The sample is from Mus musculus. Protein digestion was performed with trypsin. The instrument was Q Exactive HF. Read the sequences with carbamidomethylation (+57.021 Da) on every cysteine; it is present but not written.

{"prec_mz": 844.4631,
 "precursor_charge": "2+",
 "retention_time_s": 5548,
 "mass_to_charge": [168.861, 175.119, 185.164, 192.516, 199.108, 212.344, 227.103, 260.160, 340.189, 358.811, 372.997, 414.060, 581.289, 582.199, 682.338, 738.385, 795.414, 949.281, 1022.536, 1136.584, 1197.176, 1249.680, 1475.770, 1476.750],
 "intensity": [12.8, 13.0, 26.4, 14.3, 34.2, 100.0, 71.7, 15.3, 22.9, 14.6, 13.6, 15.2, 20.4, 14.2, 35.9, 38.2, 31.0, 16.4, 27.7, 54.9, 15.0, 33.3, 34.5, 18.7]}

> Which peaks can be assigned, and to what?
  175.12 y1
  581.29 y5
  682.34 y6
  795.41 y7
  1022.54 y9
  1136.58 y10
  1249.68 y11
  1475.77 y13
  738.39 y13^2
  185.16 a2
  199.11 internal PE-CO
  227.10 internal PE
  340.19 internal IPE

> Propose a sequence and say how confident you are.
VIPELNGK(ac)LTGMAFR - 0.99

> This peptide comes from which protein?
Glyceraldehyde-3-phosphate dehydrogenase (Gapdh, P16858), residues 218 to 232; number of other genes with the same peptide: 3.

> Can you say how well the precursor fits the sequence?
By calculation the m/z is 844.4636, which means an error of -0.6 ppm.

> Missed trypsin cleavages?
No missed cleavages.

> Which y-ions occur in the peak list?
y1, y5, y6, y7, y9, y10, y11 and y13.